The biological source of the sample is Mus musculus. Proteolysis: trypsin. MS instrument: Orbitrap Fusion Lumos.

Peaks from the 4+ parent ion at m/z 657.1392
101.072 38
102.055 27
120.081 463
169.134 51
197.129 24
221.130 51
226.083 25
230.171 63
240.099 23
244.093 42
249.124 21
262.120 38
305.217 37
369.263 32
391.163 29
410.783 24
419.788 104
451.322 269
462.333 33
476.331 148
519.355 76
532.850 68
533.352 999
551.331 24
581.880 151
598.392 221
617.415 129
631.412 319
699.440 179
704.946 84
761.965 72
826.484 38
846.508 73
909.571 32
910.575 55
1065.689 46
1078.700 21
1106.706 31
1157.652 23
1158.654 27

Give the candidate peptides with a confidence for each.
(tmtpro)-K(tmtpro)TLNPVFNEQFTFK(tmtpro) [high, 99%]

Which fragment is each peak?
b4 2+ = 533.35; F immonium = 120.08; b6 2+ = 631.41; y1 = 451.32; y2 = 598.39; y3 = 699.44; b5 2+ = 581.88; b3 2+ = 476.33; b2 2+ = 419.79; b7 2+ = 704.95; y4 = 846.51; b8 2+ = 761.97; int. PV-CO = 169.13; int. FT-CO = 221.13; b4 = 1065.69; int. NE = 244.09; Q immonium = 101.07; b9 2+ = 826.48; int. FN = 262.12; cleaved tag = 305.22; b1 2+ = 369.26; int. FNE = 391.16; E immonium = 102.06; int. NE-H2O = 226.08; b2-H2O 2+ = 410.78; int. PV = 197.13; int. FT = 249.12